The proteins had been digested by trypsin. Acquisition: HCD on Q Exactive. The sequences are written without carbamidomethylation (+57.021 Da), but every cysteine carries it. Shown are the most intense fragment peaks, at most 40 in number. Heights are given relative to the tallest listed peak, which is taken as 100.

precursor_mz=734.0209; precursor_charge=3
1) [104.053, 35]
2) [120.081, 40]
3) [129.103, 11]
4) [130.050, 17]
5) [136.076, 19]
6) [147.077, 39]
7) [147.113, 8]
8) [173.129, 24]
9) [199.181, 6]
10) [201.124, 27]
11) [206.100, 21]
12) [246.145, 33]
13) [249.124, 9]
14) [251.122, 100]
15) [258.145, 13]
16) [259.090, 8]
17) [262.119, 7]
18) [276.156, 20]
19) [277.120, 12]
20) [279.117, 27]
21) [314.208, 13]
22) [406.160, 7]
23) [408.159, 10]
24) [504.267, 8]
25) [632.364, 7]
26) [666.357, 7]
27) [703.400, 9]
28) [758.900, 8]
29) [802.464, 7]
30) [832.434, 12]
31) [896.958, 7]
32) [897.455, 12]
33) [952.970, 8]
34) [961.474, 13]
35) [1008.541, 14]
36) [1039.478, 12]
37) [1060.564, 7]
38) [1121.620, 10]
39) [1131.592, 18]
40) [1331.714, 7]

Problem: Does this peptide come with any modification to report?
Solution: Nope.

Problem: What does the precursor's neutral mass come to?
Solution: (m/z − 1.00728) × 3 = 2199.041 Da.

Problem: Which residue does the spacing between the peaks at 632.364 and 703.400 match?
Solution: Peak-to-peak difference 71.036; matches alanine (A), residue mass 71.037.

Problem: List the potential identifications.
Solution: MFEEFNASIAEEVAKLDEK
How sure: 0.99

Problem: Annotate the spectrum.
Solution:
ion	m/z
imm. M	104.053
imm. F	120.081
y1-H2O+	129.103
y1+	147.113
internal-SI-CO	173.129
internal-SI	201.124
internal-FE-CO	249.124
a2+	251.122
y2-H2O+	258.145
internal-EE	259.090
internal-FN	262.119
y2+	276.156
internal-FE	277.120
b2+	279.117
internal-FEE	406.160
b3+	408.159
y4+	504.267
y5+	632.364
y12++	666.357
y6+	703.400
y14++	758.900
y7+	802.464
y15++	832.434
y16++	896.958
y16++ isotope	897.455
y17-NH3++	952.970
y17++	961.474
y10+	1131.592
y12+	1331.714

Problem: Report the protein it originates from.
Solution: 26S proteasome regulatory subunit RPN7 (AXG93_2018s1130, A0A176WFP0), residues 71 to 89.

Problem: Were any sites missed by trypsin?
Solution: 1 missed: after K15.

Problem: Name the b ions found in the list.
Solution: b2 and b3.

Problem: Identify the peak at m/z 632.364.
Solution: At m/z 632.364: y5+, corresponding to the last 5 residues (KLDEK), charge 1+.